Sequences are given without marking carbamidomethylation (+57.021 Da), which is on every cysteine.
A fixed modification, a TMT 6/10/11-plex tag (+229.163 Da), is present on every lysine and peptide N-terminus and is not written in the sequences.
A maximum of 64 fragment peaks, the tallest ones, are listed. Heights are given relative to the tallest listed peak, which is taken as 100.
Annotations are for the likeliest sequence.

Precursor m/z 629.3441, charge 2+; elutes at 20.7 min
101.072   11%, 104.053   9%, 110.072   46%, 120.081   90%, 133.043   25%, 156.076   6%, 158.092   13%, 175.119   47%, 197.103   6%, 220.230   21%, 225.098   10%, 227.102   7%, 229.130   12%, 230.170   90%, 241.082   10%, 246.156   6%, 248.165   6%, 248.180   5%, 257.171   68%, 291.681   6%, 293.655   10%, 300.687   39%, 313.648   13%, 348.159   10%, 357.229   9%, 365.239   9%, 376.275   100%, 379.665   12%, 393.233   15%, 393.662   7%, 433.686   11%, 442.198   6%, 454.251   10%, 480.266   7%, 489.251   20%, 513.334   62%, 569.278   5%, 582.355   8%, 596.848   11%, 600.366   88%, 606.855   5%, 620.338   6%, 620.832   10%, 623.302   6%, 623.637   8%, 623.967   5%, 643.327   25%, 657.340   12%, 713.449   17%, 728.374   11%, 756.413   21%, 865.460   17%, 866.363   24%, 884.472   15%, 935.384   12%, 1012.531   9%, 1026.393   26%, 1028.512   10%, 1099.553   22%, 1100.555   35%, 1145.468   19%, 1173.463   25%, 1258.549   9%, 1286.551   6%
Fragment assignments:
* 175.12 = y1
* 246.16 = y2
* 865.46 = y7
* 393.23 = b1
* 480.27 = b2
* 643.33 = b3
* 756.41 = b4
* 884.47 = b5
* 1012.53 = b6
* 158.09 = y1-NH3
* 229.13 = y2-NH3
* 365.24 = a1
* 620.34 = p-H2O 2+
* 620.83 = p-NH3 2+
* 101.07 = Q immonium
* 230.17 = tag ion
Sequence: YSYIQQAR
Estimated probability: 99%
Monoisotopic mass: 1256.6716 Da | Error: +1.6 ppm | Intensity explained: 24% | Species: Oceanidesulfovibrio marinus | Neutral mass: 1256.674 Da | Residues the ladder does not order: none

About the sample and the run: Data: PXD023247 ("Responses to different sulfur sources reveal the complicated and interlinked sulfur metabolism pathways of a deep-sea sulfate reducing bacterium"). Species sampled: Oceanidesulfovibrio marinus. A sulfate-reducing bacterium isolated from deep-sea cold seep sediment was grown in sulfate-reducing medium with different added sulfur sources (sulfate, thiosulfate, sulfite, sulfide) or incubated in situ at a cold seep versus the laboratory, and its proteome was compared by TMT-labelled quantitative proteomics. The runs are high-pH reverse-phase fractions of a pooled TMT-labelled peptide mixture. Sample details: run type: fraction series; strain: CS1; material: cells. The enzyme used for digestion was trypsin. Instrument: Q Exactive Plus, HCD.